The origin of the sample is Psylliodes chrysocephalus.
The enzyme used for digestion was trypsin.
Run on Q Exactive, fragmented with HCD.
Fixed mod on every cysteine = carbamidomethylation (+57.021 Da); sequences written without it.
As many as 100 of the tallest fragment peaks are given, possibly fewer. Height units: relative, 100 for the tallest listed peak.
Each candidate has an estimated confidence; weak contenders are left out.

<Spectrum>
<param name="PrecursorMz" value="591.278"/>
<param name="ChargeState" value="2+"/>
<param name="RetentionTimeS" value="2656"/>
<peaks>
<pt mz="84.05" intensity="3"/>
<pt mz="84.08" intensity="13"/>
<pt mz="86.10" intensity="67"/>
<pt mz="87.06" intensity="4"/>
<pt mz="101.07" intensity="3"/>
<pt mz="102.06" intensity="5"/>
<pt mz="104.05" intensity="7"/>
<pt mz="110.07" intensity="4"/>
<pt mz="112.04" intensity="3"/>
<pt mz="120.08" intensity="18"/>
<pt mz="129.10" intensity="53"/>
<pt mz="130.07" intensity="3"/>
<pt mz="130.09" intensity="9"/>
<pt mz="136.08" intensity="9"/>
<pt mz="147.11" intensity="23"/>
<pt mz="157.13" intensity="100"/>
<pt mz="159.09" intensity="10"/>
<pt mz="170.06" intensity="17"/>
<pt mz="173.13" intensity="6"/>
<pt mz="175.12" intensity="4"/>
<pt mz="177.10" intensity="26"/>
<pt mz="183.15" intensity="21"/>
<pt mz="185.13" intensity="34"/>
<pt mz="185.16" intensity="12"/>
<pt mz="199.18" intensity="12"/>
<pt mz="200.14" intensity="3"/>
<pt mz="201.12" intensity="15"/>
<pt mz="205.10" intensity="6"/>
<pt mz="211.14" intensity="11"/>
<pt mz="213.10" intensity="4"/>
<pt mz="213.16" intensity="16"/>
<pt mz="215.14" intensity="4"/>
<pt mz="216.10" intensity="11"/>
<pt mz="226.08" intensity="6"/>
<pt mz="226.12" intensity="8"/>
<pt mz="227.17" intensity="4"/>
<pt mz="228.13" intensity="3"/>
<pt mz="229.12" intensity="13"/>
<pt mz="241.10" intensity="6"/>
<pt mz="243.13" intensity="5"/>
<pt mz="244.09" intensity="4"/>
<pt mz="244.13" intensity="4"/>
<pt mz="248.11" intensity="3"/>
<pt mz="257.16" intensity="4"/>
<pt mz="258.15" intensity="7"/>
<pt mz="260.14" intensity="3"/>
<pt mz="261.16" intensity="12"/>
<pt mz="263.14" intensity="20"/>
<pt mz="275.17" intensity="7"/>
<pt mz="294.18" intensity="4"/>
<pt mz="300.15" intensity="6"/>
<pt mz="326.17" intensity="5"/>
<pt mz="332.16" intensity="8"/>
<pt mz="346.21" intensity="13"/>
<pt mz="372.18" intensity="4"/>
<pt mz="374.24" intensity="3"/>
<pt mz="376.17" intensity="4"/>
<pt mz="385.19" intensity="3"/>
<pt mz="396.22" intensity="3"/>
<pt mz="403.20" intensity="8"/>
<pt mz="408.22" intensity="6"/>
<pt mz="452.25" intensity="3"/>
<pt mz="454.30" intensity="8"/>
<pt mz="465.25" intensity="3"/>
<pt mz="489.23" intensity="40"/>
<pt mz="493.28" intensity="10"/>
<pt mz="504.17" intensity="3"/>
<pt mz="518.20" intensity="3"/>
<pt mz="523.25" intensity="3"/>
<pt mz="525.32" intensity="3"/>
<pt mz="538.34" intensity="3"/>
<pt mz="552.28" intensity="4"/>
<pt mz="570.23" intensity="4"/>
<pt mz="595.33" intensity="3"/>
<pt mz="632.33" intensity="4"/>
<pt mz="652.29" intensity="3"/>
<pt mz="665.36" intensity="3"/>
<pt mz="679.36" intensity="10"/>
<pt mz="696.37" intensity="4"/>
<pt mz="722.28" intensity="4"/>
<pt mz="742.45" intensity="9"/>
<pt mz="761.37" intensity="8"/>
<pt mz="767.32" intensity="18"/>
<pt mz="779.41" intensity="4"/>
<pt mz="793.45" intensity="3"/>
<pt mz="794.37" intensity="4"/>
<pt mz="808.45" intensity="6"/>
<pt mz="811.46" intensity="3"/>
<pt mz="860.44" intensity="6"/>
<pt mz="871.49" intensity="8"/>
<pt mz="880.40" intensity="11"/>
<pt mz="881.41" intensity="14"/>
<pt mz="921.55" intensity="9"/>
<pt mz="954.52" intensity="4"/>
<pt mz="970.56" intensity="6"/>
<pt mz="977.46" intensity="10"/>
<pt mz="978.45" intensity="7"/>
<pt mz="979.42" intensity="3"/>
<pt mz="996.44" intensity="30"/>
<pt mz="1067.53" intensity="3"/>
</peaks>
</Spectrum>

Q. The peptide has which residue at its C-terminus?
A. Lysine, written K.

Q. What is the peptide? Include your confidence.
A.
- GFPLDEDFNK (confidence 0.99)

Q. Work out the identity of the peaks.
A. L/I immonium at 86.10 | y1-H2O at 129.10 | y8 2+ at 489.23 | a2 at 177.10 | y1 at 147.11 | F immonium at 120.08 | y6 at 767.32 | K-NH3 immonium at 84.08 | y2 at 261.16 | y7 at 880.40 | y8 at 977.46 | y1-NH3 at 130.09 | b2 at 205.10 | y3 at 408.22 | E immonium at 102.06 | int(PLD) at 326.17 | y2-NH3 at 244.13 | N immonium at 87.06 | y4 at 523.25 | E-H2O immonium at 84.05
Apparently also in the isolation window: ALDSDWFAQK [z=2] - b2 at 185.13 | y2 at 275.17 | b3 at 300.15 | y3 at 346.21 | y4 at 493.28 | y5 at 679.36 | y7 at 881.41 | y8 at 996.44